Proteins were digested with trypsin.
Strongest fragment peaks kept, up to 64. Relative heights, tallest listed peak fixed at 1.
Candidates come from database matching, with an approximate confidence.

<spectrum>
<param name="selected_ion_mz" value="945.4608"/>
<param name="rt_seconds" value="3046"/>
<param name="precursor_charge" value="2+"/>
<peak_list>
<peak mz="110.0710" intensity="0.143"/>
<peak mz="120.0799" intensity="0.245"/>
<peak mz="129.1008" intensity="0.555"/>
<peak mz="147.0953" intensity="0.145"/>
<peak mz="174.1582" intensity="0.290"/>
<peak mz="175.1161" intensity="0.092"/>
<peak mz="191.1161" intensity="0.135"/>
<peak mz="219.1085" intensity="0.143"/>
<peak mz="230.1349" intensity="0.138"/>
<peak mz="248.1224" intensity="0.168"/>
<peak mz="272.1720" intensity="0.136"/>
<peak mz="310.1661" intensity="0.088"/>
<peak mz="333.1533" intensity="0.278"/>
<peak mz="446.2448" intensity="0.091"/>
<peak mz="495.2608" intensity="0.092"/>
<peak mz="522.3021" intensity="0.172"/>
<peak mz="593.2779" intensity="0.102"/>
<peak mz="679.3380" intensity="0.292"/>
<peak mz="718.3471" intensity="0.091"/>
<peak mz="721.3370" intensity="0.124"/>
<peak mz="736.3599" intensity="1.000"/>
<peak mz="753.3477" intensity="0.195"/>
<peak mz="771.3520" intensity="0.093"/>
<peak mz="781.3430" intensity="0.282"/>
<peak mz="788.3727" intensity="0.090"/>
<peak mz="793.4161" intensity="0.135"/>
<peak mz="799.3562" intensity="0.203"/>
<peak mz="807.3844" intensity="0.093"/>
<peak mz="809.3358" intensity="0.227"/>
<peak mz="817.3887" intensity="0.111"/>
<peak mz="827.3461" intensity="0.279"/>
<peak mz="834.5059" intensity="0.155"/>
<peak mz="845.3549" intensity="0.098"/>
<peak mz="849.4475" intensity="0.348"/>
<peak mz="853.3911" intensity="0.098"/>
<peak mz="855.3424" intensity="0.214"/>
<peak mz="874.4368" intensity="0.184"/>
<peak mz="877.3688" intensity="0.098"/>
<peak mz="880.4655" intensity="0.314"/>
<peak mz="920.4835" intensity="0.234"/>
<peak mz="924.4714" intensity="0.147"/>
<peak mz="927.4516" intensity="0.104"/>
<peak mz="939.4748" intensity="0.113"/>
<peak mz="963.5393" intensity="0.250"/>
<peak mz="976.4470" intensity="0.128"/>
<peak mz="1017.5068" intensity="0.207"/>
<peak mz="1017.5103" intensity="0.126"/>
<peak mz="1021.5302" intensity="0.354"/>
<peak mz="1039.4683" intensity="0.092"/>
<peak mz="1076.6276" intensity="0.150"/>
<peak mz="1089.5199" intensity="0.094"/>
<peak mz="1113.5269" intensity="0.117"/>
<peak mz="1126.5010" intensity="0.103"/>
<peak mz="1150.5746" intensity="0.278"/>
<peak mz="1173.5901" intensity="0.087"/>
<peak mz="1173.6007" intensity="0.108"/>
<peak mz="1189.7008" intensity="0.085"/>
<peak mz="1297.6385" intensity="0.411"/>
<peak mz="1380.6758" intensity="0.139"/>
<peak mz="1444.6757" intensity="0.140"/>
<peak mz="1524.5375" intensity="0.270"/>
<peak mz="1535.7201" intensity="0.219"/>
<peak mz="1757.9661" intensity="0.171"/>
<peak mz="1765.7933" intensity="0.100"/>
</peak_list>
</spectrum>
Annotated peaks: 120.0799 -> imm(F), 129.1008 -> y1-H2O, 191.1161 -> a2, 219.1085 -> b2, 333.1533 -> b3, 446.2448 -> b4, 495.2608 -> y4, 593.2779 -> b5, 679.3380 -> y6, 718.3471 -> y7-H2O, 736.3599 -> y7, 849.4475 -> y8, 920.4835 -> y9, 1021.5302 -> y10, 1150.5746 -> y11, 1297.6385 -> y12, 1380.6758 -> y13-CH4SO, 1444.6757 -> y13
Shortlist: {"AFNLM(+15.99)FETAIGPSGQYK": "near certain"}
Elemental formula: C86H128N20O26S | Precursor mass error: +2.2 ppm | Intensity explained: 41% | Bonds covered: 11 of 16 | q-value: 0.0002 | Observed mass: 1888.907 Da | Order not fixed by the main ion series: A1-F2, P12-S13, G14-K17